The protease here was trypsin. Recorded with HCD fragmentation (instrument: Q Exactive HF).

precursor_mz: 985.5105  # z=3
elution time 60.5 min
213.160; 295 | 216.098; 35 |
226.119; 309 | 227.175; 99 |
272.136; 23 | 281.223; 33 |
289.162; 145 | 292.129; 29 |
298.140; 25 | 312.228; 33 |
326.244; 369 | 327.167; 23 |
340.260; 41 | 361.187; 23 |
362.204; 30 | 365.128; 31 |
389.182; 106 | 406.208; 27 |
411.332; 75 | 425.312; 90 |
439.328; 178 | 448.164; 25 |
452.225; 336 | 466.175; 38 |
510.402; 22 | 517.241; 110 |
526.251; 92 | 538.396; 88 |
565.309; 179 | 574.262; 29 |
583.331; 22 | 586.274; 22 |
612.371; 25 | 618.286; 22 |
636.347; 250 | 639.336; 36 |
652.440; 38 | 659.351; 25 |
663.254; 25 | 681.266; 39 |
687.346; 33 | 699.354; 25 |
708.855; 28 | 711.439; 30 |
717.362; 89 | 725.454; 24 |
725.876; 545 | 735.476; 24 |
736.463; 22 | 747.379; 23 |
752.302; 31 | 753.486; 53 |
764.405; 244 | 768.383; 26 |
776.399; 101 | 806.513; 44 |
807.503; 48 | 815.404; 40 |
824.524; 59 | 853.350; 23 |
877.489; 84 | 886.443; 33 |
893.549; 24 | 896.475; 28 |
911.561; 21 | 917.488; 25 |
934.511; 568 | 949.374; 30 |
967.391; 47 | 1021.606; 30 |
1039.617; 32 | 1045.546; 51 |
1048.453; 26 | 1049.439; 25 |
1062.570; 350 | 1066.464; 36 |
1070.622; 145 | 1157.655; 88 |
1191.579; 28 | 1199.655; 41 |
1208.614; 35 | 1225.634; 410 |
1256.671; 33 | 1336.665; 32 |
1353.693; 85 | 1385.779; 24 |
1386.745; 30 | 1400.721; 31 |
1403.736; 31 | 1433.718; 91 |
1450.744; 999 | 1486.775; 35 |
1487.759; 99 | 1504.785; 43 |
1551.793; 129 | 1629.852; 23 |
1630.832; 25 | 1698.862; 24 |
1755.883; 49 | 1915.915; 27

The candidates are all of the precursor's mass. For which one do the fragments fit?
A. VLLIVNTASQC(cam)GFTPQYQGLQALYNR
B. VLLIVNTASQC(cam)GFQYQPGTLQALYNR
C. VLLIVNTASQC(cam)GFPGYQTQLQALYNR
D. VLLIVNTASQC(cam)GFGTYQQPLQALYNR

A, which is VLLIVNTASQC(cam)GFTPQYQGLQALYNR. Matched b and y fragment ions: 30 for A, 23 for B, 24 for C and 23 for D.

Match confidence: confident, 99%
Fragment matches: b2 = 213.160, int NT = 216.098, int PQ = 226.119, int LL = 227.175, y2-NH3 = 272.136, y2 = 289.162, int QY = 292.129, b3 = 326.244, int TPQ = 327.167, int LLI = 340.260, int C(cam)GF = 365.128, int PQY = 389.182, a4 = 411.332, b4 = 439.328, y3 = 452.225, int C(cam)GFT = 466.175, a5 = 510.402, int PQYQ = 517.241, b5 = 538.396, y4 = 565.309, int PQYQG = 574.262, y5 = 636.347, b6 = 652.440, int PQYQGL = 687.346, y12-NH3^2+ = 717.362, y12^2+ = 725.876, b7-H2O = 735.476, b7-NH3 = 736.463, y6-NH3 = 747.379, b7 = 753.486, y6 = 764.405, y13^2+ = 776.399, b8-H2O = 806.513, b8-NH3 = 807.503, b8 = 824.524, y7 = 877.489, b9-H2O = 893.549, b9 = 911.561, y8-NH3 = 917.488, y8 = 934.511, b10-H2O = 1021.606, b10 = 1039.617, y9-NH3 = 1045.546, y9 = 1062.570, b11 = 1199.655, y10-NH3 = 1208.614, y10 = 1225.634, b12 = 1256.671, y11-NH3 = 1336.665, y11 = 1353.693, b13 = 1403.736, y12-NH3 = 1433.718, y12 = 1450.744, b14-H2O = 1486.775, b14-NH3 = 1487.759, b14 = 1504.785, y13 = 1551.793, y14 = 1698.862, y15 = 1755.883, y16 = 1915.915